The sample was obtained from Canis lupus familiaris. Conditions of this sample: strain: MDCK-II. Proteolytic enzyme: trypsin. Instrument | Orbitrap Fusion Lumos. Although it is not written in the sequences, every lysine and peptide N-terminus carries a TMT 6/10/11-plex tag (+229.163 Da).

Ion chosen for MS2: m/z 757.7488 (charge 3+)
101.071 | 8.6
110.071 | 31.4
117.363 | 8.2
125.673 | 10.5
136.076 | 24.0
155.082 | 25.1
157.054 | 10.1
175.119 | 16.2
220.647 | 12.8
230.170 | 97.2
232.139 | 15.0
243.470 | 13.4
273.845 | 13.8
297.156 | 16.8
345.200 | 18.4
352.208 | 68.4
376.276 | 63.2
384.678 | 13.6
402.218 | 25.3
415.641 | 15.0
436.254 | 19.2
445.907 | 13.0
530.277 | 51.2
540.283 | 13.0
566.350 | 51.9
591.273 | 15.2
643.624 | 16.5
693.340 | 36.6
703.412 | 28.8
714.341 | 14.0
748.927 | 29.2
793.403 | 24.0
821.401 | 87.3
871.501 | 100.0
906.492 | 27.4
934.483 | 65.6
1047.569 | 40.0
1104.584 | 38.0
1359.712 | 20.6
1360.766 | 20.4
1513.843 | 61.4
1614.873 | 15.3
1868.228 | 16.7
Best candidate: GDQYQLLGPAQPAHW(+3.99)K (90%)
Error: +1.4 ppm | Bonds covered: 11 of 15 | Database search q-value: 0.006 | From protein: Plectin (PLEC, A0A8I3N0L9) | Location: 904-919 | Order not shown by the fragments: G1-D2, P9-Q11, P12-A13
Assignments: 376.276 y1 | 566.350 y2 | 703.412 y3 | 352.208 y3++ | 871.501 y5 | 436.254 y5++ | 402.218 b2 | 530.277 b3 | 693.340 b4 | 821.401 b5 | 934.483 b6 | 1047.569 b7 | 1104.584 b8 | 793.403 a5 | 906.492 a6 | 155.082 int(GP) | 297.156 int(PAQ) | 101.071 Imm-Q | 110.071 Imm-H | 136.076 Imm-Y | 230.170 tag ion